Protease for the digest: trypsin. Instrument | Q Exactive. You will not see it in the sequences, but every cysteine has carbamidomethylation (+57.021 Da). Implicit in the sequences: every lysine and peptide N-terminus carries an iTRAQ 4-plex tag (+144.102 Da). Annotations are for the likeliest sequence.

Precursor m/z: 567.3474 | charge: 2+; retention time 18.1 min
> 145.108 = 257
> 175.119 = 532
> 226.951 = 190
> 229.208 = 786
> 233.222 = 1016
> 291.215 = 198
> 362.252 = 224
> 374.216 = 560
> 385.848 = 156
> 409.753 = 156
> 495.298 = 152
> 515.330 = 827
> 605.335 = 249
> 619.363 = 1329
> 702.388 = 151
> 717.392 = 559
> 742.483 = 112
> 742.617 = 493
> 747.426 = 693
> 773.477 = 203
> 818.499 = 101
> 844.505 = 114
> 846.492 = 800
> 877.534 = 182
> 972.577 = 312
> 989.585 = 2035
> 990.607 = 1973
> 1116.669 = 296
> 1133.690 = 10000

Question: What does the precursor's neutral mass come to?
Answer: From (m/z − 1.00728) × 2 we get 1132.680 Da.

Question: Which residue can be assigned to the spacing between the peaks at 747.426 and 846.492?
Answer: Gap: 99.066 | Match: valine (V) | Residue mass: 99.068

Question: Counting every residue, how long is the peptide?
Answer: 7 residues long.

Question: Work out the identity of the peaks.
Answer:
y1 +R: 175.12
y4 +QVI: 515.33
y6 +SD: 717.39
b3 +KSD: 619.36
b4 +Q: 747.43
b4++: 374.22
b5 +V: 846.49
a5: 818.50
precursor: 1133.69
intact tag: 145.11

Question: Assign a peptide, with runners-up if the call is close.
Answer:
1) KSDQVIR - 0.98

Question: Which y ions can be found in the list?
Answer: y1, y4 and y6.